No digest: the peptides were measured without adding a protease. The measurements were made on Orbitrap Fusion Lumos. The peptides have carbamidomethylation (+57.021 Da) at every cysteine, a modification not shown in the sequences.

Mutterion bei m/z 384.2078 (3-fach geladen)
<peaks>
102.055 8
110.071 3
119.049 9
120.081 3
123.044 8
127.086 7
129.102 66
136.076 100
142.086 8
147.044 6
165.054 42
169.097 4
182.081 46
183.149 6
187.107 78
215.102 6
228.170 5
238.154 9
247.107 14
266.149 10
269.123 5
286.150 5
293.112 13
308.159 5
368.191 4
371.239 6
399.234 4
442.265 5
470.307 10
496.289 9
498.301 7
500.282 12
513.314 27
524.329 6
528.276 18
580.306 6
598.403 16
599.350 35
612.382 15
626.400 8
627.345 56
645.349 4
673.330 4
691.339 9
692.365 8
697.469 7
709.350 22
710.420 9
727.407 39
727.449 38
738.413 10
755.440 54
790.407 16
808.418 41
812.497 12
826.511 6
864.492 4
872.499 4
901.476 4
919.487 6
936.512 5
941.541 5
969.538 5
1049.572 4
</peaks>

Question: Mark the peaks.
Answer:
102.055  immonium E
136.076  immonium Y
182.081  y1
187.107  a2
215.102  b2
293.112  y2-H2O
399.234  internal ERI
442.265  b4
498.301  internal VERI
513.314  internal KVER
528.276  internal ERIE
580.306  y4
691.339  y5-H2O
709.350  y5
727.407  b6
790.407  y6-H2O
808.418  y6
919.487  y7-NH3
936.512  y7
941.541  a8
969.538  b8

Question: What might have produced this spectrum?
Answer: DVKVERIEY - 99%

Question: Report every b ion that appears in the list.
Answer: b2, b4, b6 and b8.

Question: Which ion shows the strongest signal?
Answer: The identity of the m/z 136.076 peak is immonium Y: the immonium ion of tyrosine.